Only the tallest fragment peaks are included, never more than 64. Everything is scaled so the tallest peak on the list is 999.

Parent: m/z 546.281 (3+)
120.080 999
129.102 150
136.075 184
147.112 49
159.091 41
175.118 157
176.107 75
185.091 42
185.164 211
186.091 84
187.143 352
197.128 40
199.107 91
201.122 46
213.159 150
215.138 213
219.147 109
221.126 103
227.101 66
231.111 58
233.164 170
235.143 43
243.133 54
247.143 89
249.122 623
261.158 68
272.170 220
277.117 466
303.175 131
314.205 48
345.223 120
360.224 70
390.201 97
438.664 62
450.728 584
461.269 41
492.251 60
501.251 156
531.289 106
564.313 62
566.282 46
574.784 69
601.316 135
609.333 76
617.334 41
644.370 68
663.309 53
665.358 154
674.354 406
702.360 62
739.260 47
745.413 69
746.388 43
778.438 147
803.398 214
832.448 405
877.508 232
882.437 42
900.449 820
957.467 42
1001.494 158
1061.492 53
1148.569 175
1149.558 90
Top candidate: FELVFTPEGGKEQR
Probability: 99%
Elemental formula: C74H113N19O23
Bond coverage: 10 of 13
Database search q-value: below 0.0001
Precursor neutral mass: 1635.821 Da
Residues the ladder does not order: F1-E2, G10-E12
Interpreted peaks:
120.080 999 imm. F
129.102 150 none
136.075 184 none
147.112 49 none
159.091 41 none
175.118 157 y1
176.107 75 none
185.091 42 none
185.164 211 internal LV-CO
186.091 84 none
187.143 352 none
197.128 40 none
199.107 91 internal TP
201.122 46 none
213.159 150 internal LV
215.138 213 none
219.147 109 internal VF-CO
221.126 103 none
227.101 66 internal PE
231.111 58 none
233.164 170 none
235.143 43 none
243.133 54 internal EL
247.143 89 internal VF
249.122 623 a2
261.158 68 none
272.170 220 none
277.117 466 b2
303.175 131 y2
314.205 48 none
345.223 120 none
360.224 70 none
390.201 97 b3
438.664 62 none
450.728 584 y8++
461.269 41 none
492.251 60 y9-H2O++
501.251 156 y9++
531.289 106 none
564.313 62 none
566.282 46 none
574.784 69 y10++
601.316 135 none
609.333 76 none
617.334 41 y5
644.370 68 none
663.309 53 none
665.358 154 none
674.354 406 y6
702.360 62 none
739.260 47 none
745.413 69 none
746.388 43 none
778.438 147 none
803.398 214 y7
832.448 405 none
877.508 232 none
882.437 42 y8-H2O
900.449 820 y8
957.467 42 none
1001.494 158 y9
1061.492 53 none
1148.569 175 y10
1149.558 90 none
Further peaks fit a co-eluting peptide: TIVLTGFGGVK, charge 2, m/z 546.33; its peaks: y1 147.112, b2 215.138, b3 314.205, y4 360.224, y6 564.313, y7 665.358, y8 778.438, y9 877.508

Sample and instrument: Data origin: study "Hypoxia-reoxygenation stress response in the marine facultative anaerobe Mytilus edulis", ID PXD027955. The origin of the sample is Mytilus edulis. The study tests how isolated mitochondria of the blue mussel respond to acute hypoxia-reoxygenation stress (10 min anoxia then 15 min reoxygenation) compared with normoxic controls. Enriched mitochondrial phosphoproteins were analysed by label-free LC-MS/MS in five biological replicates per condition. Experimental condition: material: digestive gland mitochondria; extract: phosphoprotein enrichment; treatment: normoxic control. Protease: trypsin. The data come from Q Exactive.